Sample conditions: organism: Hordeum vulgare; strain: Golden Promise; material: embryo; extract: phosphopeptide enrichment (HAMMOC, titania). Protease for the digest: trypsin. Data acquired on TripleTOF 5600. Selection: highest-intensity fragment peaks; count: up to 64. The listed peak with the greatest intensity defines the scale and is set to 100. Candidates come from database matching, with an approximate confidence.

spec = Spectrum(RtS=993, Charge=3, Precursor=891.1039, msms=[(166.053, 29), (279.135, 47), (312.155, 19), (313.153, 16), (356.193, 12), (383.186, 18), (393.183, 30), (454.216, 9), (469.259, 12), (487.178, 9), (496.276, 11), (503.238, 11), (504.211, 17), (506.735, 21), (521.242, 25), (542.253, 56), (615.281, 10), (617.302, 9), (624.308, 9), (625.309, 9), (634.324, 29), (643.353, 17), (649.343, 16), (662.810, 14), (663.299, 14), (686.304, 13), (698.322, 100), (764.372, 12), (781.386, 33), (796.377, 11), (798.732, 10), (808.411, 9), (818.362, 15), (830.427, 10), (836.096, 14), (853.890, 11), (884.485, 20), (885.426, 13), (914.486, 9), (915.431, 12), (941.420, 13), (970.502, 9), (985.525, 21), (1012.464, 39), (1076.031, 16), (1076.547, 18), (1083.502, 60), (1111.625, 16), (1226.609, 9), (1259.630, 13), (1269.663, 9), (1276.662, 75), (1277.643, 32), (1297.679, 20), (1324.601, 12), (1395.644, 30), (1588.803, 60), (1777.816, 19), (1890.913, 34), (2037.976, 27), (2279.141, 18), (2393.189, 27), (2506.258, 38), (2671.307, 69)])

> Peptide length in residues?
26 amino acid residues.

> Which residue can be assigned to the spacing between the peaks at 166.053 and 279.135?
Gap 113.082: leucine or isoleucine (L/I), residue mass 113.084.

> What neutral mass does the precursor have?
Take the m/z, subtract 1.00728, multiply what remains by 3, and you get 2670.290 Da.

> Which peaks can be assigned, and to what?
{"166.053": "y1", "279.135": "y2", "312.155": "int(PVD)", "313.153": "int(APSG)", "356.193": "int(LQN)", "393.183": "y3", "496.276": "int(PVDAL)", "504.211": "y4-NH3", "506.735": "b10^2", "521.242": "y4", "542.253": "b11^2", "617.302": "y5-NH3", "634.324": "y5", "649.343": "b15-H3PO4^2", "662.810": "b14^2", "686.304": "b6", "698.322": "b15^2", "764.372": "y6-NH3", "781.386": "y6", "796.377": "b17^2", "853.890": "b18^2", "885.426": "parent-NH3^3", "914.486": "b10-H3PO4", "941.420": "b9", "970.502": "b21-H3PO4^2", "985.525": "b11-H3PO4", "1012.464": "b10", "1076.031": "b22^2", "1083.502": "b11", "1226.609": "b14-H3PO4", "1259.630": "y11-NH3", "1276.662": "y11", "1297.679": "b15-H3PO4", "1324.601": "b14", "1395.644": "b15", "1588.803": "y15", "1777.816": "b19", "1890.913": "b20", "2037.976": "b21", "2279.141": "b23", "2393.189": "b24", "2506.258": "b25", "2671.307": "parent"}

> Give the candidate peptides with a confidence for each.
APPS[Phospho]PRPSAAAPSGAPVDALFLQNLM[Oxidation] (near certain, 98%)